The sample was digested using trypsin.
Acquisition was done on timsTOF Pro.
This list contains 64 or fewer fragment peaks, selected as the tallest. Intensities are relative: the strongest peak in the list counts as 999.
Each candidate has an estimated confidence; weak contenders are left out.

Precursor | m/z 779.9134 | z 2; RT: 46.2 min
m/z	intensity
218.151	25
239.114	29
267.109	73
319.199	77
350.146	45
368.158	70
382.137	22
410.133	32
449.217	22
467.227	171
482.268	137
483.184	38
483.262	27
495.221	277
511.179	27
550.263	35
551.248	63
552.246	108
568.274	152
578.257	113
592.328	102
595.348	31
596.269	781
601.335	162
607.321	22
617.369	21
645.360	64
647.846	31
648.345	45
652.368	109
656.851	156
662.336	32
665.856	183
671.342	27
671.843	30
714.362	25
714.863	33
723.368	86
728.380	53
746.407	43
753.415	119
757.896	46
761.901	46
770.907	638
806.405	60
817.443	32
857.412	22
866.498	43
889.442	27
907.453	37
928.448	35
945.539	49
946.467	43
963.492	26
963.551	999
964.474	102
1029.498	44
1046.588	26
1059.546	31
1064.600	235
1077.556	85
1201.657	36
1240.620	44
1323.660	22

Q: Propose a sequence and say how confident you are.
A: LDEHTPLTGLYTAK (prob. 99%)

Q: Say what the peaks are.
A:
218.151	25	y2
239.114	29	int HT
267.109	73	int EH
319.199	77	y3
350.146	45	int EHT-18
368.158	70	int EHT
382.137	22	int DEH
410.133	32	unknown
449.217	22	unknown
467.227	171	a4
482.268	137	y4
483.184	38	int DEHT
483.262	27	unknown
495.221	277	b4
511.179	27	unknown
550.263	35	unknown
551.248	63	unknown
552.246	108	unknown
568.274	152	a5
578.257	113	b5-18
592.328	102	y11-18^2
595.348	31	y5
596.269	781	b5
601.335	162	y11^2
607.321	22	unknown
617.369	21	unknown
645.360	64	int PLTGLY
647.846	31	unknown
648.345	45	unknown
652.368	109	y6
656.851	156	y12-18^2
662.336	32	b12-18^2
665.856	183	y12^2
671.342	27	b12^2
671.843	30	b12^2 13C
714.362	25	y13-18^2
714.863	33	y13-17^2
723.368	86	y13^2
728.380	53	unknown
746.407	43	unknown
753.415	119	y7
757.896	46	unknown
761.901	46	unknown
770.907	638	prec-18^2
806.405	60	b7
817.443	32	unknown
857.412	22	unknown
866.498	43	y8
889.442	27	b8-18
907.453	37	b8
928.448	35	unknown
945.539	49	y9-18
946.467	43	b9-18
963.492	26	unknown
963.551	999	y9
964.474	102	b9
1029.498	44	unknown
1046.588	26	y10-18
1059.546	31	b10-18
1064.600	235	y10
1077.556	85	b10
1201.657	36	y11
1240.620	44	b11
1323.660	22	b12-18

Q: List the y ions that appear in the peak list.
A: y2, y3, y4, y5, y6, y7, y8, y9, y10, y11, y12 and y13.

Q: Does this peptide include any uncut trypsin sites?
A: Missed cleavages: none.

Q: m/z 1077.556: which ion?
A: The ion at m/z 1077.556 is b10, corresponding to the first 10 residues (LDEHTPLTGL), charge 1+.